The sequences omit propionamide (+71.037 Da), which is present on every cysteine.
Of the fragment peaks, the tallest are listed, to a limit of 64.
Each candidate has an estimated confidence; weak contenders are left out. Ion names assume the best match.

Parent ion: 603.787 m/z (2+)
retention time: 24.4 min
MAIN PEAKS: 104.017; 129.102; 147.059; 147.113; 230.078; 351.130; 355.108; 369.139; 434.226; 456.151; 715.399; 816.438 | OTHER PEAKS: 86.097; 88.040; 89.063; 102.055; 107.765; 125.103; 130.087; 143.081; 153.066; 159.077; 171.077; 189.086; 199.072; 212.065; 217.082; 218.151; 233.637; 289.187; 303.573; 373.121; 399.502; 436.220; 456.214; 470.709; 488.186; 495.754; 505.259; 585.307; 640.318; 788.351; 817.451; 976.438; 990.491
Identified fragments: y1 at 147.113, y4 at 434.226, y5 at 505.259, y7 at 715.399, y8 at 816.438, y9 at 990.491, y9^2+ at 495.754, b2 at 217.082, y1-H2O at 129.102, y1-NH3 at 130.087, b2-H2O at 199.072, b3-H2O at 373.121, a1 at 102.055, a2 at 189.086, immonium L/I at 86.097
Interpretation: ESCTLPASAEK
Est. probability: 98%
Modifications: only the fixed ones | Elemental formula: C49H83N13O20S | Calculated mass: 1205.5598 Da | Matched intensity: 34% | Backbone bonds with an ion: 6 of 10 | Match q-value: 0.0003 | Observed mass: 1205.559 Da | Order not shown by the fragments: E1-S2, L5-P6, S8-E10

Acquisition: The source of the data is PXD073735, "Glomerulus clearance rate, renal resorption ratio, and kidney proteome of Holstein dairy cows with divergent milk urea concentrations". Sample: Bos taurus. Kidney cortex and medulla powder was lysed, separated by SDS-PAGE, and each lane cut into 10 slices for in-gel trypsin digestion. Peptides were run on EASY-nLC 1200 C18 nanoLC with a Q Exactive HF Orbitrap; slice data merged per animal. Recorded for this sample: strain: German Holstein; material: kidney cortex and medulla; medium: total mixed ration, 15% crude protein. Proteolysis was carried out with trypsin. Instrument used: Q Exactive HF.